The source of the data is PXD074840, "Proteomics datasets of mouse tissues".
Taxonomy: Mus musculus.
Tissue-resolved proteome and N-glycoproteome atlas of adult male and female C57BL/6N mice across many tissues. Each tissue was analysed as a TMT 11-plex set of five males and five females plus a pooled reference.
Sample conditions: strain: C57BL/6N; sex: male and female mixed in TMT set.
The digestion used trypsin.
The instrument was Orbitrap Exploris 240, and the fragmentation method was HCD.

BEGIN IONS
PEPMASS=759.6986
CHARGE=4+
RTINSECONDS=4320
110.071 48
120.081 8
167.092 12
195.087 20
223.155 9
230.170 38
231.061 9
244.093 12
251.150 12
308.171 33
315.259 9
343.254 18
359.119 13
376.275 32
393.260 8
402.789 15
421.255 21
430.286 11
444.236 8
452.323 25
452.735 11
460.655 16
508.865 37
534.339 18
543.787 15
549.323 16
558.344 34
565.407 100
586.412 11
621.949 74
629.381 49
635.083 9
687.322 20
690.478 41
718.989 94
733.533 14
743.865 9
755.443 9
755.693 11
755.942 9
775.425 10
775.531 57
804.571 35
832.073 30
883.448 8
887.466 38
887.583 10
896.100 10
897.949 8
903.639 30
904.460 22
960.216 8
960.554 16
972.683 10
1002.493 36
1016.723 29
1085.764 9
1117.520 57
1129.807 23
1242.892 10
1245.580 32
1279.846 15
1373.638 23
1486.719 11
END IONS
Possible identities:
1. (+229.16)-ISQAEEDDQQLLGHLLLVAK(+229.16)K(+229.16): 99%
Modified residues: a TMT 6/10/11-plex tag on the N-terminus, a TMT 6/10/11-plex tag on K20 and a TMT 6/10/11-plex tag on K21
Formula: C127[13C]12H234N31[15N]3O40
Monoisotopic mass: 3034.7635 Da
Error: +0.6 ppm
Explained intensity: 84%
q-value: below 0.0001
Species: Mus musculus
Labelled peaks: y1 at 376.275 | y2 at 733.533 | y3 at 804.571 | y3^2 at 402.789 | y4 at 903.639 | y4^2 at 452.323 | y5 at 1016.723 | y5^2 at 508.865 | y6 at 1129.807 | y6^2 at 565.407 | y7 at 1242.892 | y7^2 at 621.949 | y8^2 at 690.478 | y8^3 at 460.655 | y9^2 at 718.989 | y10^2 at 775.531 | y11^2 at 832.073 | y12^2 at 896.100 | b1 at 343.254 | b2 at 430.286 | b3 at 558.344 | b4 at 629.381 | b6 at 887.466 | b7 at 1002.493 | b8 at 1117.520 | b9 at 1245.580 | b10 at 1373.638 | b11 at 1486.719 | y12-17^2 at 887.583 | a1 at 315.259 | precursor-17^4 at 755.443 | internal-GH-28 at 167.092 | internal-GH at 195.087 | internal-HL-28 at 223.155 | internal-DD at 231.061 | internal-DQ at 244.093 | internal-HL at 251.150 | internal-LGH at 308.171 | internal-DDQ at 359.119 | internal-LLGH at 421.255 | imm. H at 110.071 | cleaved tag at 230.170 | precursor-17^4 isotope at 755.693 | precursor-17^4 2nd isotope at 755.942